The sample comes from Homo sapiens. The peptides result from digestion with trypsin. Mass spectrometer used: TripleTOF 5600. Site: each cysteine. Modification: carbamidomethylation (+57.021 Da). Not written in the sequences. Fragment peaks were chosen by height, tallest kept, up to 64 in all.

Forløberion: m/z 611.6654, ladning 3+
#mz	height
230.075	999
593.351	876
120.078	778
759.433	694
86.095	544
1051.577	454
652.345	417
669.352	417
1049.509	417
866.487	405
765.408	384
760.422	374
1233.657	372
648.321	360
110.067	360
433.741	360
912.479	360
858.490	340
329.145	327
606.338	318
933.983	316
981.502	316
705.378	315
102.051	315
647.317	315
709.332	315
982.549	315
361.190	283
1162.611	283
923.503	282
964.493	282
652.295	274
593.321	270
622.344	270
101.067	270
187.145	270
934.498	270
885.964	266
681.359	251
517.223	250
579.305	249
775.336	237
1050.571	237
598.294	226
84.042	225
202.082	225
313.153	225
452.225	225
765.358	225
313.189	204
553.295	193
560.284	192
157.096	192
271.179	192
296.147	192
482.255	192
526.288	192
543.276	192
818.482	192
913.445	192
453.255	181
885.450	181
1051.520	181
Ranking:
1. IQAINEIGAGPFSQFIK: 0.90
Modified residues: none; Chemical formula: C85H133N21O24; Calculated monoisotopic mass: 1831.9832 Da; Protein match: Fibronectin type III domain-containing protein 3B (FNDC3B, Q53EP0); Position in protein: 935-951; Organism: Homo sapiens; Stretches of unproven order: I1-A3, I4-E6, G8-A9, P11-F12, S13-K17
Ion assignments:
  86.095 L/I immonium
  120.078 F immonium
  313.189 b3
  433.741 y7 2+
  453.255 y8-H2O 2+
  526.288 y10 2+
  622.344 y5
  652.345 b6-NH3
  669.352 b6
  765.408 b7-NH3
  866.487 y7
  923.503 y8
  1051.577 y10